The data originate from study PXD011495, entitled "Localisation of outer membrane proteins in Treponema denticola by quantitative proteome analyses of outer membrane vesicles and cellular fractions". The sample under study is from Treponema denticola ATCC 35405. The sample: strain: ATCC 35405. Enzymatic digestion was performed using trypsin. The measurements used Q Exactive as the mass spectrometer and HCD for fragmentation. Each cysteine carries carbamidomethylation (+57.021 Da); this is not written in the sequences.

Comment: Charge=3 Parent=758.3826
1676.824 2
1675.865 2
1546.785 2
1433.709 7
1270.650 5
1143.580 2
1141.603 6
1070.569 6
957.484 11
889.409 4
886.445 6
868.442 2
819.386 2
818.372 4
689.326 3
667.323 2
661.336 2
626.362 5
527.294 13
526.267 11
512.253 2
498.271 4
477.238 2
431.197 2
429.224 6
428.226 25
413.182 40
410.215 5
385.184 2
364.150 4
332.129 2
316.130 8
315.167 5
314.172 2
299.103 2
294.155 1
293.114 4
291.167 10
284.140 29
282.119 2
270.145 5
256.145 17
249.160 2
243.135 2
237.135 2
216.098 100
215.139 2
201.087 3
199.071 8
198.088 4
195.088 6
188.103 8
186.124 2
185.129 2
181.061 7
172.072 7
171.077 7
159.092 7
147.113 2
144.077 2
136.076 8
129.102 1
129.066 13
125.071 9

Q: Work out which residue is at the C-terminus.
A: That is lysine (K).

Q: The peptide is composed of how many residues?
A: 20 residues long.

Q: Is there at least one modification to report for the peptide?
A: No, nothing to report.

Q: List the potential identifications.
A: TNVPWEIYEALAEMVVHGSK
Confidence in the match: 0.99

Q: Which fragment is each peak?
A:
216.10: b2
413.18: internal PWE
284.14: internal PW
428.23: y4
256.15: internal PW-CO
527.29: y5
957.48: y9
526.27: internal PWEI
291.17: y3
136.08: imm Y
316.13: internal WE
199.07: b2-NH3
188.10: a2
159.09: imm W
1433.71: y13
886.45: y8
1141.60: y11
1070.57: y10
195.09: internal HG
626.36: y6
315.17: b3
1270.65: y12
410.22: y4-H2O
198.09: b2-H2O
293.11: internal YE
364.15: internal YEA
818.37: internal PWEIYE
201.09: internal EA
689.33: internal PWEIY
1546.79: y14
237.14: internal VH
147.11: y1
332.13: internal AEM
512.25: internal VPWE
215.14: internal EI-CO
477.24: internal IYEA
314.17: internal EAL
282.12: internal HGS
868.44: y8-H2O
243.14: internal EI
431.20: internal AEMV
185.13: internal AL
129.10: y1-H2O
294.16: internal VHG

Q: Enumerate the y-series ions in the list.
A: y1, y3, y4, y5, y6, y8, y9, y10, y11, y12, y13 and y14.